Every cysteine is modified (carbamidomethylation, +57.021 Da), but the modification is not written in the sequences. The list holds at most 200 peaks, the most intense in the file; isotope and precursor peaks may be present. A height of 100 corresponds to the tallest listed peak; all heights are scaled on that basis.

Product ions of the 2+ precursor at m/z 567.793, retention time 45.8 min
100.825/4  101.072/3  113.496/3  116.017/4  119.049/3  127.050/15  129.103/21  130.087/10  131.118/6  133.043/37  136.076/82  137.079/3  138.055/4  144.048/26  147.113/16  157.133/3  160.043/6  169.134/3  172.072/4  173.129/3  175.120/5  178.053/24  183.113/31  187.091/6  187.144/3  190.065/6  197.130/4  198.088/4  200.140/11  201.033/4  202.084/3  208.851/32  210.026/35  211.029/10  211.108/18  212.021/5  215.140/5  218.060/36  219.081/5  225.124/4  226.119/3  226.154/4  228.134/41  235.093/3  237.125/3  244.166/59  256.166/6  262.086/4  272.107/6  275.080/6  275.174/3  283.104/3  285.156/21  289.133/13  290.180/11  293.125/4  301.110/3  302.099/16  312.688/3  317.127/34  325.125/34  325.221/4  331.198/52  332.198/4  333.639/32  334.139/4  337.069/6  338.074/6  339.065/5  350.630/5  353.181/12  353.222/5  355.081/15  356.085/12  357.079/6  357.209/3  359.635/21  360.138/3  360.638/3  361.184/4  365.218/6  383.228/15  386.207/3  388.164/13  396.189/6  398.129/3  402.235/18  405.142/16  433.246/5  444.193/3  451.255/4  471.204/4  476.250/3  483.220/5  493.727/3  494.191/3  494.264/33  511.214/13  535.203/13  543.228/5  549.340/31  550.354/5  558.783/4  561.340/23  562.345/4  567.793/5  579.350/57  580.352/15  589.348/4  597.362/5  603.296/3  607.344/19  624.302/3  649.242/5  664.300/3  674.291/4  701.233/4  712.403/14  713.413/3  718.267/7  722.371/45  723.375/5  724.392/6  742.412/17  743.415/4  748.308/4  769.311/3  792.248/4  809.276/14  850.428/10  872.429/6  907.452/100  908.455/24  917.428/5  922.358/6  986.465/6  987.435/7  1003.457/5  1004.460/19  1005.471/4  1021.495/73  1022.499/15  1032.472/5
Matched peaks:
147.113,y1 +K
244.166,y2 +P
331.198,y3 +S
494.264,y4 +Y
607.344,y5 +I
722.371,y6 +D
850.428,y7 +Q
907.452,y8 +G
1021.495,y9 +N
228.134,b2 +IN
285.156,b3 +G
129.103,y1-18
130.087,y1-17
226.154,y2-18
476.250,y4-18
1004.460,y9-17
211.108,b2-17
396.189,b4-17
511.214,b5-17
624.302,b6-17
200.140,a2
558.783,parent-18^2
567.793,parent^2
172.072,int NG
101.072,Imm-Q
136.076,Imm-Y
137.079,Imm-Y isotope
332.198,y3 isotope
723.375,y6 isotope
908.455,y8 isotope
1005.471,y9-17 isotope
1022.499,y9 isotope
Sequence: INGQDIYSPK [0.99]
Formula: C50H79N13O17; Explained intensity: 41%; Bonds covered: 9 of 9; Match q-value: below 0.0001; Protein match: Phosphate ABC transporter ATP-binding protein (BSQ49_08560, A0A3S6QQD5); Observed mass: 1133.571 Da

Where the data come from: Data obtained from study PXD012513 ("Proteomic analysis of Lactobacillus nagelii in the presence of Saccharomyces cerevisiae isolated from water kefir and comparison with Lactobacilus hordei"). Sample conditions: organism: Liquorilactobacillus hordei; strain: TMW 1.1822; material: whole culture cells; treatment: none (single culture); time: 10 hour; medium: water kefir medium. Cleaved with trypsin. Instrument: Q Exactive HF; fragmentation: HCD.